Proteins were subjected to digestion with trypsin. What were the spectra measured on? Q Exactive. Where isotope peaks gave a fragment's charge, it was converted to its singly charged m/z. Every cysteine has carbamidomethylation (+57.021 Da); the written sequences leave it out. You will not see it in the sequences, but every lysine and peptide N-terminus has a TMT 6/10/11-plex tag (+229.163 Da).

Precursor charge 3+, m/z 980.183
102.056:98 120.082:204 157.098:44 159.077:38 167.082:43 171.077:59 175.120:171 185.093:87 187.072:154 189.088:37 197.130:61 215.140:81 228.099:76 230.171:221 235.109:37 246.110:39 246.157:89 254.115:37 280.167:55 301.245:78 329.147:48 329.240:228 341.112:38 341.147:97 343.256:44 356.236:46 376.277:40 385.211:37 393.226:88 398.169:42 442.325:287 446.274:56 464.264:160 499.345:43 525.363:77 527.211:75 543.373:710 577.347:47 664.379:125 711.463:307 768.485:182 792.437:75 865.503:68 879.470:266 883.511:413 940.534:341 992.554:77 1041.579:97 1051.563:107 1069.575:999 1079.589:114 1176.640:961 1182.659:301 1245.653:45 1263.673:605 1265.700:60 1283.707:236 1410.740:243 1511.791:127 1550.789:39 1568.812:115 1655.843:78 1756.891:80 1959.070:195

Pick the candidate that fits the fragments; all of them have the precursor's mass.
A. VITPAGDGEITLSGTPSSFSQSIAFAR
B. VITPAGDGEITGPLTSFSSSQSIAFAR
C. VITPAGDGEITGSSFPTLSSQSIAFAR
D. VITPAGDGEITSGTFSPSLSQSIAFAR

Answer: D
Per candidate, the matched b and y ions number 20 for A, 20 for B, 22 for C and 27 for D.

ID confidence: 99%
Ions assigned: E immonium at 102.056, F immonium at 120.082, SP-CO internal at 157.098, GT internal at 159.077, SP-H2O internal at 167.082, TS-H2O internal at 171.077, y1 at 175.120, SP internal at 185.093, GE internal at 187.072, TS internal at 189.088, IT-H2O internal at 197.130, IT internal at 215.140, TSG-H2O internal at 228.099, tag ion at 230.171, FS internal at 235.109, TSG internal at 246.110, y2 at 246.157, a1 at 301.245, b1 at 329.240, PAGD internal at 341.147, SPSL internal at 385.211, y3 at 393.226, PAGDG internal at 398.169, b2 at 442.325, y4 at 464.264, b3-H2O at 525.363, PAGDGE internal at 527.211, b3 at 543.373, y5 at 577.347, y6 at 664.379, b5 at 711.463, b6 at 768.485, y7 at 792.437, b7-H2O at 865.503, y8 at 879.470, b7 at 883.511, b8 at 940.534, y9 at 992.554, a9 at 1041.579, b9-H2O at 1051.563, b9 at 1069.575, y10 at 1079.589, y11 at 1176.640, b10 at 1182.659, y12-H2O at 1245.653, y12 at 1263.673, b11-H2O at 1265.700, b11 at 1283.707, y13 at 1410.740, y14 at 1511.791, y15-H2O at 1550.789, y15 at 1568.812, y16 at 1655.843, y17 at 1756.891